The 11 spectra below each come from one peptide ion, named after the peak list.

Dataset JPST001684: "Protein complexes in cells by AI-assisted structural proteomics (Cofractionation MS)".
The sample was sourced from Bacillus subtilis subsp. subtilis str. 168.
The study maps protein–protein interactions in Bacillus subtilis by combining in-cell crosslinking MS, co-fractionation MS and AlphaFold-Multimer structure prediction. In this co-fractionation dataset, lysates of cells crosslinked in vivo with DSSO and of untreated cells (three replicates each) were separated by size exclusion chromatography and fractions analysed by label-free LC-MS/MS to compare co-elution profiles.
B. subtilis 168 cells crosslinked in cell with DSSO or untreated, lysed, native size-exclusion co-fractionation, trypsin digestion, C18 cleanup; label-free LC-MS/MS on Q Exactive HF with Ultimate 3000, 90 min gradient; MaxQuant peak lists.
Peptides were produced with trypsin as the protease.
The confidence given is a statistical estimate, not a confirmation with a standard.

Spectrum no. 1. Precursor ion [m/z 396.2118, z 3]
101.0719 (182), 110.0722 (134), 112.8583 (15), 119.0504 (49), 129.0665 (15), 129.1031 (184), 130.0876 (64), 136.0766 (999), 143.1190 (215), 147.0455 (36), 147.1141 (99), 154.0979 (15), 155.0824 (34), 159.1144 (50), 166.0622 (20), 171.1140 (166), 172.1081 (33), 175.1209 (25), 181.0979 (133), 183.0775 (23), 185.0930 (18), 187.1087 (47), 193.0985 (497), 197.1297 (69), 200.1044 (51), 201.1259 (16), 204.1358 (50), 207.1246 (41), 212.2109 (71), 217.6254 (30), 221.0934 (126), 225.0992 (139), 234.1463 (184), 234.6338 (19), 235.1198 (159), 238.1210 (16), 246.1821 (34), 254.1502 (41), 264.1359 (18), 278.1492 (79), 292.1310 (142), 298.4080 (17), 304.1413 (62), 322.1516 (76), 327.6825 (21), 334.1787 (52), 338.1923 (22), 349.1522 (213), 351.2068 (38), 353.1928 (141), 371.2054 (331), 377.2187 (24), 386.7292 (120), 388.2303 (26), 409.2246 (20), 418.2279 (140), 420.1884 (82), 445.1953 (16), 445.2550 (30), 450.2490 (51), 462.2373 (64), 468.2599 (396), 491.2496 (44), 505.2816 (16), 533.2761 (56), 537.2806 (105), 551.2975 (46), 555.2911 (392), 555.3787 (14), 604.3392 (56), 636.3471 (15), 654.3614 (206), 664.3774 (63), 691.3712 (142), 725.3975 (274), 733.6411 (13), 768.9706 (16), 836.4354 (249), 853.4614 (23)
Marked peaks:
101.0719	Q immonium
110.0722	H immonium
129.1031	y1-H2O
130.0876	y1-NH3
136.0766	Y immonium
143.1190	a2
147.1141	y1
159.1144	internal VS-CO
171.1140	b2
172.1081	internal QA-CO
185.0930	internal SP
187.1087	internal VS
193.0985	internal GY-CO
200.1044	internal QA
207.1246	internal PH-CO
221.0934	internal GY
225.0992	internal HS
234.1463	y2
234.6338	y4^2
235.1198	internal PH
264.1359	internal YQ-CO
278.1492	y5^2
292.1310	internal YQ
304.1413	internal SPH-H2O
322.1516	internal SPH
327.6825	y6^2
334.1787	b3
349.1522	internal GYQ
353.1928	y3-H2O
371.2054	y3
418.2279	y8-H2O^2
420.1884	internal GYQA
450.2490	y4-H2O
462.2373	b4
468.2599	y4
505.2816	a5
533.2761	b5
537.2806	y10^2
555.2911	y5
636.3471	y6-H2O
654.3614	y6
725.3975	y7
836.4354	y8-NH3
853.4614	y8
Proposed peptides:
- LGYQAVSPHSK - high, 99%

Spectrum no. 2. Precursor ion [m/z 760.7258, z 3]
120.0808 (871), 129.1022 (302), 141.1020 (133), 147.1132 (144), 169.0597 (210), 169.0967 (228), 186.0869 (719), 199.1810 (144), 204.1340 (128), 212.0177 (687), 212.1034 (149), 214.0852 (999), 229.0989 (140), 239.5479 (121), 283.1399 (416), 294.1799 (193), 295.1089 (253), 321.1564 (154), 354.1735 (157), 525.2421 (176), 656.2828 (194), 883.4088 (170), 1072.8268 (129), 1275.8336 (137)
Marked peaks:
120.0808	F immonium
129.1022	y1-H2O
141.1020	internal PA-CO
147.1132	y1
169.0597	b2-NH3
169.0967	internal PA
186.0869	b2
212.1034	internal NP
283.1399	b3
294.1799	internal PPV
321.1564	y2
354.1735	b4
525.2421	y4
656.2828	y5
883.4088	y7
Proposed peptides:
- ANPAPPVGPALGQAGVNIMGFC[+71.0371]K - fairly high, 90%

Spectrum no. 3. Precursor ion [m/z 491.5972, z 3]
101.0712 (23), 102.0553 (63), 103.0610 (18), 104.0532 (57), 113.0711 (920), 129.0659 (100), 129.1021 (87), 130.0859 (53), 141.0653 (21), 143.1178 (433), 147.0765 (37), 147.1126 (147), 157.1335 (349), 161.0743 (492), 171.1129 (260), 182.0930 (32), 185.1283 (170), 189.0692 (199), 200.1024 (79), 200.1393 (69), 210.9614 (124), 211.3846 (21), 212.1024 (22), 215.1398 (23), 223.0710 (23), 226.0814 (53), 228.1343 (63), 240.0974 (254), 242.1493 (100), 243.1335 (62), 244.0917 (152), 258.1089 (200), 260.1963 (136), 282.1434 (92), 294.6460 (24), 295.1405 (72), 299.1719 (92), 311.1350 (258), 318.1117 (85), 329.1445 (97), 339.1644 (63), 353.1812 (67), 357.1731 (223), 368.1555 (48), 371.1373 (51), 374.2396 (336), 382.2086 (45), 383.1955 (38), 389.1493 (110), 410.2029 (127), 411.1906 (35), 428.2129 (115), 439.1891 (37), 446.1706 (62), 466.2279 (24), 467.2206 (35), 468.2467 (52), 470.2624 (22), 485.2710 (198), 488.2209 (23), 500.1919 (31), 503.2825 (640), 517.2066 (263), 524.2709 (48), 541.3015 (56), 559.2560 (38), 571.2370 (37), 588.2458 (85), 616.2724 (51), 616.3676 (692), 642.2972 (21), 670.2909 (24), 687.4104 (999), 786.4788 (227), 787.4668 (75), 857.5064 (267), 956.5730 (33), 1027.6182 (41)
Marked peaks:
101.0712	Q immonium
102.0553	E immonium
104.0532	M immonium
129.1021	y1-H2O
130.0859	y1-NH3
143.1178	internal AV-CO
147.1126	y1
157.1335	internal AI-CO
161.0743	a2
171.1129	internal AV
185.1283	internal AI
189.0692	b2
200.1024	internal QA
200.1393	internal NL-CO
215.1398	internal IE-CO
226.0814	internal EN-H2O
228.1343	internal NL
240.0974	internal EQ-H2O
242.1493	internal AVA
243.1335	internal IE
244.0917	internal EN
258.1089	internal EQ
260.1963	y2
299.1719	internal QAV
311.1350	internal EQA-H2O
318.1117	b3
329.1445	internal EQA
371.1373	internal MEQ-H2O
374.2396	y3
389.1493	internal MEQ
428.2129	internal EQAV
446.1706	b4
470.2624	internal IENL
485.2710	y4-H2O
503.2825	y4
517.2066	b5
616.2724	b6
616.3676	y5
670.2909	b7-NH3
687.4104	y6
786.4788	y7
857.5064	y8
956.5730	y9
1027.6182	y10
Proposed peptides:
- GMEQAVAVAIENLK - high, 99%

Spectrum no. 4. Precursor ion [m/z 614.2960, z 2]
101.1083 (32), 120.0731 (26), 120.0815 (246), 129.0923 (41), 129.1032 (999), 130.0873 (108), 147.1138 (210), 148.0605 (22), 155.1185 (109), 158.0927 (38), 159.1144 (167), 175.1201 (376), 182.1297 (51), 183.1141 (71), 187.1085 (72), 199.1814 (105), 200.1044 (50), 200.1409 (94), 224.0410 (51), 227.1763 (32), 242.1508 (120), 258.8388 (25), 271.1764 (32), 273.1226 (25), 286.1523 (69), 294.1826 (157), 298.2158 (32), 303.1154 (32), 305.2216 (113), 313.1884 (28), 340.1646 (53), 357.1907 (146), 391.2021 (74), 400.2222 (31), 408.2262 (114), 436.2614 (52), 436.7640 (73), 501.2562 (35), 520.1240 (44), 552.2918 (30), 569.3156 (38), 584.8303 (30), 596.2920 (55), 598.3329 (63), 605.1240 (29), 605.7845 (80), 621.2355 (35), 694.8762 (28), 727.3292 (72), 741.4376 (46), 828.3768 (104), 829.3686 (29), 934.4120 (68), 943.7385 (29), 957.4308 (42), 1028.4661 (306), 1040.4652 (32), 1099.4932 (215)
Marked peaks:
101.1083	a1
120.0815	F immonium
129.1032	y1-H2O
130.0873	y1-NH3
147.1138	y1
182.1297	b2-H2O
183.1141	b2-NH3
200.1409	b2
271.1764	b3
294.1826	y2
303.1154	internal GMN
391.2021	y3-NH3
400.2222	b4
408.2262	y3
596.2920	y5
605.7845	prec-NH3^2
727.3292	y6
828.3768	y7
934.4120	b9
957.4308	y8
1028.4661	y9
1099.4932	y10
Proposed peptides:
- KAAETMGMNFK - high, 99%

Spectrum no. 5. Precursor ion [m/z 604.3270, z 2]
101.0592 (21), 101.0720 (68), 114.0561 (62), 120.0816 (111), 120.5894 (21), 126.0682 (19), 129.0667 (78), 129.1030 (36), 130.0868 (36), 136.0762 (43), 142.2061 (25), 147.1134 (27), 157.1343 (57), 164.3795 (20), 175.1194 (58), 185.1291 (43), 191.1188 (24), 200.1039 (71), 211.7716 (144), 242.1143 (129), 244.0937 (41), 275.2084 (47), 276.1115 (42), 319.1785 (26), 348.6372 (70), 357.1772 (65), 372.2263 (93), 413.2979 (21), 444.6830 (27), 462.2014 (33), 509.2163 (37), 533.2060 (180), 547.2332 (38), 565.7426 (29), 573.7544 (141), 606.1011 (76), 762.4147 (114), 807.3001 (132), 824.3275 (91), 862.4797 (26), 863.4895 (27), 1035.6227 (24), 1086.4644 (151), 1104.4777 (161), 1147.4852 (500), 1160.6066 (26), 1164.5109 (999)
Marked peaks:
101.0720	a2
120.0816	F immonium
129.0667	b2
129.1030	y1-H2O
130.0868	y1-NH3
136.0762	Y immonium
147.1134	y1
200.1039	b3
372.2263	y3
762.4147	y6
Proposed peptides:
- GAAFVYINPQK - fairly high, 90%

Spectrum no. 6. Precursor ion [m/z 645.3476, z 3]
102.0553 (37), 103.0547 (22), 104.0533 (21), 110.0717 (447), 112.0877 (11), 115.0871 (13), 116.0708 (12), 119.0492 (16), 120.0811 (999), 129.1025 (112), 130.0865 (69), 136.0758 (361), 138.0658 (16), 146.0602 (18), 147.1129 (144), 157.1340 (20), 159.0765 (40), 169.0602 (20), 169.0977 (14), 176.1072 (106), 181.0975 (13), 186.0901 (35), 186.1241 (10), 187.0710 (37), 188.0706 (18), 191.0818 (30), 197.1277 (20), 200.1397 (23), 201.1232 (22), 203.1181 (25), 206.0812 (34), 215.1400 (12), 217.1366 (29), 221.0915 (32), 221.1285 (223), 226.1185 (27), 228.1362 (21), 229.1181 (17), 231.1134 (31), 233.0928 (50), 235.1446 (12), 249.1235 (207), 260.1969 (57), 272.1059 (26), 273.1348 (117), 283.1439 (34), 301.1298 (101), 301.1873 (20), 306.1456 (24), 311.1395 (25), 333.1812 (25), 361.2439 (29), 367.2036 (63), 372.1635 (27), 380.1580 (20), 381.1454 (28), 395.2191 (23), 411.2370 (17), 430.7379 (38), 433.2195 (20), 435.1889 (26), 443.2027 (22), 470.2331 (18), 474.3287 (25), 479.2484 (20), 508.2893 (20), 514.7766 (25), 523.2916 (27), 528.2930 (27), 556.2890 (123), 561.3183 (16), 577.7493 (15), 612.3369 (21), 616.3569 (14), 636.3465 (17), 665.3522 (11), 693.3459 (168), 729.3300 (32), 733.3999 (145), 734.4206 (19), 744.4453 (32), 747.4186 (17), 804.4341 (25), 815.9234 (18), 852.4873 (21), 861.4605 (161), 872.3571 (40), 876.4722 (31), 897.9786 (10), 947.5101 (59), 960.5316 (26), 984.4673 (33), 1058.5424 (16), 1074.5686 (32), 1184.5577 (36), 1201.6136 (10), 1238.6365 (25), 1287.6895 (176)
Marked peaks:
102.0553	E immonium
112.0877	R-NH3 immonium
120.0811	F immonium
136.0758	Y immonium
226.1185	internal GAP
228.1362	internal VGA
367.2036	y6^2
395.2191	b6^2
430.7379	b7^2
433.2195	b3
479.2484	b8-NH3^2
508.2893	y4
528.2930	b9-H2O^2
561.3183	b4
636.3465	y5
733.3999	y6
804.4341	y7
861.4605	y8
960.5316	y9
1074.5686	y10
Proposed peptides:
- REFKVEANVGAPQVAYR - high, 99%

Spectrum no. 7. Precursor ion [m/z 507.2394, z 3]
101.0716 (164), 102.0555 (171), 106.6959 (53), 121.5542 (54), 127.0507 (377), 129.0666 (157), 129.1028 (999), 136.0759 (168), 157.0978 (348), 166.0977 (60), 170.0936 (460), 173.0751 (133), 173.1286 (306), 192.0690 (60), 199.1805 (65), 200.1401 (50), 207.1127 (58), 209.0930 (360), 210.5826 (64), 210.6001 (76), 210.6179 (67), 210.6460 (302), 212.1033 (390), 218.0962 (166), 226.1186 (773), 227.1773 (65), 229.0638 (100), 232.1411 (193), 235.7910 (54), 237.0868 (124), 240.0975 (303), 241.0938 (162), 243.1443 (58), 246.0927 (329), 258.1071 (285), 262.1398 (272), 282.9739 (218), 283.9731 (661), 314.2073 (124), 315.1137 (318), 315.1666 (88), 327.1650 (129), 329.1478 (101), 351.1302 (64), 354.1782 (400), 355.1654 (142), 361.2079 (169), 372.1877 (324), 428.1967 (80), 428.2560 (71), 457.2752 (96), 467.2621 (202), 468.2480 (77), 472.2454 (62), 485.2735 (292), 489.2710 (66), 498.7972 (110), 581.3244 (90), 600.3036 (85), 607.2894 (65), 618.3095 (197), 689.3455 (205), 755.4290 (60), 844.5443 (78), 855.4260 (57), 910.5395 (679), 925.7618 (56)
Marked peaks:
101.0716	Q immonium
102.0555	E immonium
129.1028	y1-H2O
218.0962	a2
229.0638	b2-NH3
246.0927	b2
262.1398	y2
315.1137	b3-H2O
361.2079	y3
428.1967	b4-H2O
472.2454	y4-NH3
489.2710	y4
600.3036	y5-H2O
618.3095	y5
689.3455	y6
Proposed peptides:
- NMSIEQQAEQVDK - high, 99%

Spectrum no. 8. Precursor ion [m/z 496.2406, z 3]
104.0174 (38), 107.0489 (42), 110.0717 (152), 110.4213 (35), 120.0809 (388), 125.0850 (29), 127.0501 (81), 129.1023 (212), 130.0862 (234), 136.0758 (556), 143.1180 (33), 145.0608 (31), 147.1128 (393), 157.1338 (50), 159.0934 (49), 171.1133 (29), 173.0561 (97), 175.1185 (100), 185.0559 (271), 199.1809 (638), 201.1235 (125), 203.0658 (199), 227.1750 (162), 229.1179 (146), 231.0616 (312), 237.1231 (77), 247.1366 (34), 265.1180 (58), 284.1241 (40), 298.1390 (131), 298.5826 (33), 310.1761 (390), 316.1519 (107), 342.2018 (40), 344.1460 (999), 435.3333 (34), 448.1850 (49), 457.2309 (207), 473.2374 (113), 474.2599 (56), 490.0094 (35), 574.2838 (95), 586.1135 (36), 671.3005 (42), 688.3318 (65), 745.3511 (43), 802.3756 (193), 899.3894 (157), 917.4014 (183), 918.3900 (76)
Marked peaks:
129.1023	y1-H2O
130.0862	y1-NH3
136.0758	Y immonium
145.0608	internal DG-CO
147.1128	y1
173.0561	internal DG
199.1809	internal IL-CO
201.1235	internal DI-CO
203.0658	a2
227.1750	internal IL
229.1179	internal DI
231.0616	b2
237.1231	y3^2
265.1180	internal TY
310.1761	y2
316.1519	a3
342.2018	internal DIL
344.1460	b3
457.2309	b4
473.2374	y3
574.2838	y4
671.3005	y5-NH3
688.3318	y5
745.3511	y6
802.3756	y7
899.3894	y8-H2O
917.4014	y8
Proposed peptides:
- DDILIDGGNTYYK - high, 99%

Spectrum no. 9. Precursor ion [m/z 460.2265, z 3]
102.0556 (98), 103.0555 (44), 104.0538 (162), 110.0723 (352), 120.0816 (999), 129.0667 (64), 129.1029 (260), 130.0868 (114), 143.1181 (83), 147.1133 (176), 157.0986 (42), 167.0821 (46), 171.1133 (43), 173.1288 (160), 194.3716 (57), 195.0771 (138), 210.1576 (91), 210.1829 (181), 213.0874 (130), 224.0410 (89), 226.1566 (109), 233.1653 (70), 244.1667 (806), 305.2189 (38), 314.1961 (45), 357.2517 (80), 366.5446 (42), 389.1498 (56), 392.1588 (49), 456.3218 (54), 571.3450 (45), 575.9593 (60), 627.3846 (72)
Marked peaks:
102.0556	E immonium
104.0538	M immonium
120.0816	F immonium
129.1029	y1-H2O
130.0868	y1-NH3
147.1133	y1
226.1566	y2-H2O
244.1667	y2
357.2517	y3
389.1498	b3
456.3218	y4
571.3450	y5
Proposed peptides:
- MQENGTFDVLPK - high, 99%

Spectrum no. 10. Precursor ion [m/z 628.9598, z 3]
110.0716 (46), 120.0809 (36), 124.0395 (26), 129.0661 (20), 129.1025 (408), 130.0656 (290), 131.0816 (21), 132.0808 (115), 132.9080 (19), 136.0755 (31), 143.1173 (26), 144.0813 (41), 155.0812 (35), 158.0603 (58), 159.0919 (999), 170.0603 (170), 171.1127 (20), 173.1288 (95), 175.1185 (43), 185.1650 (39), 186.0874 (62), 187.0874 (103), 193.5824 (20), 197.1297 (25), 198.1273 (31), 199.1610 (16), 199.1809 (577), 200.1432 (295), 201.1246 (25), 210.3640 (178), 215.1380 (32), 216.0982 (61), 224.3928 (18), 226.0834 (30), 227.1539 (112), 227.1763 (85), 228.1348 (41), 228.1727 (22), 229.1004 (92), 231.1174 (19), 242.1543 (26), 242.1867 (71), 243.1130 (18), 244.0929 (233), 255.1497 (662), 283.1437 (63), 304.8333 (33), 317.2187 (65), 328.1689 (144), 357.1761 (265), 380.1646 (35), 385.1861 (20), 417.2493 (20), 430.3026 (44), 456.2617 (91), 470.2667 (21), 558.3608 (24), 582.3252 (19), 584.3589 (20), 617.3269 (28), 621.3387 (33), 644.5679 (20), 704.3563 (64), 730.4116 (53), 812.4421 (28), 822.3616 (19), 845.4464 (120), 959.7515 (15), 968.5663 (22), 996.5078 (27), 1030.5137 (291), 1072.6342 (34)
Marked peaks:
120.0809	F immonium
175.1185	y1
417.2493	y3
617.3269	y5
704.3563	y6
822.3616	b7
Proposed peptides:
- KFTQDSDMDLSAEIER - fairly high, 90%

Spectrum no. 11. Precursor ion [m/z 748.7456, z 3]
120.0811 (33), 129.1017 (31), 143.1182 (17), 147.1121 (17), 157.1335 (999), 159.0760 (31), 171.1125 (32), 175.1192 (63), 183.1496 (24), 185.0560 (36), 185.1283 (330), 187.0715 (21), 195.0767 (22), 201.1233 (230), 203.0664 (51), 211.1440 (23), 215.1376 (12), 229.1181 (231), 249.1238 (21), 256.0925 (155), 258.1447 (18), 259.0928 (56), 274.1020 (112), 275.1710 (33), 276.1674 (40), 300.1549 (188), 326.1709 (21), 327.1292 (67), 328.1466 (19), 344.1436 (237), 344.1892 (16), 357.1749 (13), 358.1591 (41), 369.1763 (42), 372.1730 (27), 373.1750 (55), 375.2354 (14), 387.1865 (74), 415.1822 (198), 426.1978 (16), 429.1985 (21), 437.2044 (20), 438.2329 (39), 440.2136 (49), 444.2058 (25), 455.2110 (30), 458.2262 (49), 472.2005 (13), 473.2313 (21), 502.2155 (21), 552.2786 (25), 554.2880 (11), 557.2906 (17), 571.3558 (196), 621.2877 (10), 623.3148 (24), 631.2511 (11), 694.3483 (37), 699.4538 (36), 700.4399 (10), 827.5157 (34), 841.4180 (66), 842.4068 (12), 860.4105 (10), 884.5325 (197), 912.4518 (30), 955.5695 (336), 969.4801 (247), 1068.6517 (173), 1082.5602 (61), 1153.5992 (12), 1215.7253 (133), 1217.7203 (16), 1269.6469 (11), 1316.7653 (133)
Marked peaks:
120.0811	F immonium
143.1182	internal AV-CO
157.1335	a2
159.0760	internal SA
171.1125	internal AV
175.1192	y1
185.0560	internal DS-H2O
185.1283	b2
201.1233	internal VT
203.0664	internal DS
215.1376	internal LT
229.1181	internal ID
249.1238	internal TF
256.0925	internal DSA-H2O
258.1447	internal SAV
259.0928	internal EE
274.1020	internal DSA
276.1674	y2
300.1549	b3
358.1591	internal VEE
369.1763	b4-H2O
373.1750	internal DSAV
375.2354	y3
387.1865	b4
429.1985	internal AVEE
440.2136	b5-H2O
458.2262	b5
557.2906	b6
571.3558	y5
699.4538	y6
827.5157	y7
884.5325	y8
955.5695	y9
1068.6517	y10
1215.7253	y11
1316.7653	y12
Proposed peptides:
- AIDSAVEELTFIAGQKPVVTR - high, 99%